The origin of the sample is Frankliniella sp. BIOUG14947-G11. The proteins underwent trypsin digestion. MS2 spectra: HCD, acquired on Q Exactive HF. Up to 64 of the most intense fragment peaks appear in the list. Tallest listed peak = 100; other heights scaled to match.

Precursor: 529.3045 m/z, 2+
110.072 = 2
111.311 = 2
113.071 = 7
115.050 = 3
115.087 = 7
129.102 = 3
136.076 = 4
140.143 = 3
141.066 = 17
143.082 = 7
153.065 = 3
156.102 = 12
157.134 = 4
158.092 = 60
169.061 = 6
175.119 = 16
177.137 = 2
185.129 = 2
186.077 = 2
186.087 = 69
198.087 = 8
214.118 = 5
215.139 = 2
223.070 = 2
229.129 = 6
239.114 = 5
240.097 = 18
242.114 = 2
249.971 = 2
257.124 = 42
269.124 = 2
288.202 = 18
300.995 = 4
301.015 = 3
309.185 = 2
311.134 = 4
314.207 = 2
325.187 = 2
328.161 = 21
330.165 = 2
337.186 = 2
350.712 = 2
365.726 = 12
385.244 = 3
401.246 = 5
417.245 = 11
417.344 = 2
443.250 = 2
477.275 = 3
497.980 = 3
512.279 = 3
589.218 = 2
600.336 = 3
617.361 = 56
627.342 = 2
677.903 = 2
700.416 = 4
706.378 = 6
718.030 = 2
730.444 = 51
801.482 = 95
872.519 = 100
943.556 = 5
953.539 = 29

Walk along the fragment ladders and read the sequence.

Neutral mass 1056.594 Da (precursor m/z 529.3045, 2+).

y ladder as read from the C-terminus, with water plus a proton (19.018) as the base:
y1 175.119: +156.101 = R
y2 288.202: +113.083 = L/I
y3 417.245: +129.043 = E
y? 617.361: +200.116 = a gap that may be L/I + S, or T + V (this step gives no order)
y? 730.444: +113.083 = L/I
y? 801.482: +71.038 = A
y? 872.519: +71.037 = A
y? 943.556: +71.037 = A
From the last y ion up to MH+: 114.05 = N

The b series goes from the N-terminus, and its starting value is a proton (1.007):
b2 186.087: +185.080 = a gap that may be A + N, or G + Q (this step gives no order)
b3 257.124: +71.037 = A
b4 328.161: +71.037 = A

Partial sequence: NAAAL[200.116 Da]ELR. L = Leu or Ile.

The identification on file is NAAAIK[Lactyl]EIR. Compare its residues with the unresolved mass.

The gap of 200.116 is K[Lactyl], calculated 200.116.
The peptide's calculated mass is 1056.593 Da.

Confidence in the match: 90%
Labelled peaks: 872.519 y7, 801.482 y6, 186.087 b2, 158.092 a2, 617.361 y4, 730.444 y5, 257.124 b3, 328.161 b4, 240.097 b3-NH3, 288.202 y2, 175.119 y1, 365.726 y5^2, 417.245 y3, 115.087 internal AA-CO, 143.082 internal AA, 169.061 b2-NH3, 229.129 a3, 239.114 b3-H2O, 401.246 y6^2, 214.118 internal AAA, 943.556 y8, 311.134 b4-NH3, 157.134 internal AI-CO, 385.244 internal AIK[Lactyl], 600.336 y4-NH3, 443.250 internal IK[Lactyl]E, 330.165 internal K[Lactyl]E, 314.207 internal IK[Lactyl], 309.185 y4^2, 185.129 internal AI